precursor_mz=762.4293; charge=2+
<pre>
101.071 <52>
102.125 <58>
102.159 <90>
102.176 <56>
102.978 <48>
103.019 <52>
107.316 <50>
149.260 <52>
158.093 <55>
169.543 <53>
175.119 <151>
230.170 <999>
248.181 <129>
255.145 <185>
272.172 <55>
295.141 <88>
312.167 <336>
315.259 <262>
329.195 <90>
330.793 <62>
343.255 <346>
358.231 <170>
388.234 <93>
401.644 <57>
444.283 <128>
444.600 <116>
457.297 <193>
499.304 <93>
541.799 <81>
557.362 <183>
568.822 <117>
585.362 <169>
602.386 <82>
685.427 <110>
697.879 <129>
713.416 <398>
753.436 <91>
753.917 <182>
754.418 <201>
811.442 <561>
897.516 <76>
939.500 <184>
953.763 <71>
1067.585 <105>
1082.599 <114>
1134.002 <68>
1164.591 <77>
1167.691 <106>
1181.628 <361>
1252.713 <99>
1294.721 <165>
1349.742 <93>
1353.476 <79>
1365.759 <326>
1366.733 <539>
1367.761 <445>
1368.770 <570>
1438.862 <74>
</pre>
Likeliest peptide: [TMT6plex]-LNQQPSQGLGPR [confident, 99%]
Modified residues: a TMT 6/10/11-plex tag on the N-terminus
Theoretical neutral mass: 1522.8419 Da
From protein: Guanine nucleotide-binding protein-like 1 (Gnl1, Q6MG06)
Neutral mass: 1522.844 Da
Residues whose order the peaks leave open: P5-S6
Assignments:
mz,ion
230.170,whole tag
811.442,y8
713.416,b4
343.255,b1
312.167,y3-17
315.259,a1
754.418,precursor-17^2 M+1
457.297,b2
255.145,y2-17
939.500,y9
557.362,a3
753.917,precursor-17^2
585.362,b3
175.119,y1
1082.599,b8
499.304,y5
1349.742,b11
753.436,precursor-18^2
329.195,y3
1164.591,y11-17
897.516,b6
272.172,y2
158.093,y1-17
101.071,imm. Q

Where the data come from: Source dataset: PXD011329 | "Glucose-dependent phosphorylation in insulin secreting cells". The material is from Rattus norvegicus. Experimental condition: strain: INS-1E; material: cell lysate; medium: Krebs-Ringer bicarbonate HEPES buffer; multiplexed conditions: high glucose 16.7 mM and low glucose 2.5 mM at 5, 30 and 60 min. The proteins had been digested by trypsin. Recorded on LTQ Orbitrap Elite.